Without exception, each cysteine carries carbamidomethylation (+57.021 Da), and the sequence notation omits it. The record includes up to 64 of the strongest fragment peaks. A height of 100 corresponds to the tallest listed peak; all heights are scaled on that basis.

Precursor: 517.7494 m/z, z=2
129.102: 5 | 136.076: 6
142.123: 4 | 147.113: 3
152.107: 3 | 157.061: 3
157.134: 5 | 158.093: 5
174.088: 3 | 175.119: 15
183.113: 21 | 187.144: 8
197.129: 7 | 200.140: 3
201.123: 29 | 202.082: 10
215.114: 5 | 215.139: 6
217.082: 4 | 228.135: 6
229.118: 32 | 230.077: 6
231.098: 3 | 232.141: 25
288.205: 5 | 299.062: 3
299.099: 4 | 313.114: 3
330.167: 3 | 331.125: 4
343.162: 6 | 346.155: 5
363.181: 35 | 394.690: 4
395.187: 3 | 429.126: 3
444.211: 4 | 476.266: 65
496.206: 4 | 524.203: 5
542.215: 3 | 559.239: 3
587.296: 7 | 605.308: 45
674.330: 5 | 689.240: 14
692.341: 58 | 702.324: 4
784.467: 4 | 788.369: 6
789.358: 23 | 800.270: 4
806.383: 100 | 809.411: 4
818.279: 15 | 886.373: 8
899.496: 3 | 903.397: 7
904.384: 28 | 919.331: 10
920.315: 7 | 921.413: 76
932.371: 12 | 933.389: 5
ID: LN(+0.98)NSELMGR [0.99]
Modifications: deamidation on N2
Precursor mass error: -1.9 ppm
Bonds covered: 8 of 8
From protein: RNA-binding protein 34 (RBM34, P42696)
Precursor neutral mass: 1033.484 Da
Labelled peaks:
158.093 → y1-NH3
174.088 → int(NS-CO)
175.119 → y1
201.123 → a2
202.082 → int(NS)
215.114 → y2-NH3
217.082 → int(SE)
229.118 → b2
230.077 → int(N(+0.98)N)
232.141 → y2
313.114 → int(NSE-H2O)
330.167 → int(SEL)
331.125 → int(NSE)
343.162 → b3
346.155 → y3-NH3
363.181 → y3
394.690 → y7-H2O²⁺
395.187 → y7-NH3²⁺
444.211 → int(NSEL)
476.266 → y4
542.215 → b5-NH3
559.239 → b5
587.296 → y5-H2O
605.308 → y5
674.330 → y6-H2O
692.341 → y6
788.369 → y7-H2O
789.358 → y7-NH3
806.383 → y7
903.397 → y8-H2O
904.384 → y8-NH3
921.413 → y8

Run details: Organism of origin: Homo sapiens. Proteins were digested with trypsin. Fragmented by HCD.